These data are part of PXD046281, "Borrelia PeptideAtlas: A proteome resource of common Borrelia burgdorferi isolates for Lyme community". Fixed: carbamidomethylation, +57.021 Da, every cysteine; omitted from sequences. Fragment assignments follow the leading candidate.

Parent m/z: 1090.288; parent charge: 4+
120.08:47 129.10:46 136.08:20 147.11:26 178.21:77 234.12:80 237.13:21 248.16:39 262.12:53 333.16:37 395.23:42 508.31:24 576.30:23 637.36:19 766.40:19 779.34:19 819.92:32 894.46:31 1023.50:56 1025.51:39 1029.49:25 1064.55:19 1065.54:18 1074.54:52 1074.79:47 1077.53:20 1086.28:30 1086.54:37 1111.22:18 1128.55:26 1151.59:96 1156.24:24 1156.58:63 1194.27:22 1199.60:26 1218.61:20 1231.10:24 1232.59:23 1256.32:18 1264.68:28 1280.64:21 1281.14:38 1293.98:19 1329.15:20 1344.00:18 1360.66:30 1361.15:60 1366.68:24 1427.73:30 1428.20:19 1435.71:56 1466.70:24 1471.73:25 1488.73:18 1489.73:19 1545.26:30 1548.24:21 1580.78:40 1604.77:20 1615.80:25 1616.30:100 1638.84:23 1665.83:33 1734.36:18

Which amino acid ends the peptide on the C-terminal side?
Lysine, symbol K.

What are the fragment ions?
{"120.08": "Imm-F", "129.10": "y1-H2O", "136.08": "Imm-Y", "147.11": "y1", "234.12": "a2", "237.13": "int(HV)", "248.16": "y2", "262.12": "b2", "333.16": "b3", "395.23": "y3", "508.31": "y4", "576.30": "y9++", "637.36": "y5", "766.40": "y6", "779.34": "b7", "819.92": "y13++", "894.46": "y7", "1023.50": "y8", "1029.49": "b9", "1064.55": "b10-CH4SO", "1065.54": "b10-CH4SO iso1", "1077.53": "y27+++", "1128.55": "b10", "1151.59": "y9", "1156.24": "y29+++", "1156.58": "y29+++ iso1", "1199.60": "b11", "1231.10": "b22++", "1264.68": "y10", "1280.64": "b23++", "1281.14": "b23++ iso1", "1360.66": "b24++", "1361.15": "b24++ iso1", "1435.71": "y23++", "1488.73": "b14", "1489.73": "b14 iso1", "1615.80": "y27++", "1638.84": "y13"}

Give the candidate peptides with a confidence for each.
1. NFAM[+15.9949]DLALHVAAFAPVYLRNDDVCPNYIKEQEEIFTK: secure

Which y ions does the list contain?
y1, y2, y3, y4, y5, y6, y7, y8, y9, y10, y13, y23, y27 and y29.

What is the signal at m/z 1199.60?
m/z 1199.60 is labelled b11, which refers to the first 11 residues (NFAMDLALHVA), charge 1+.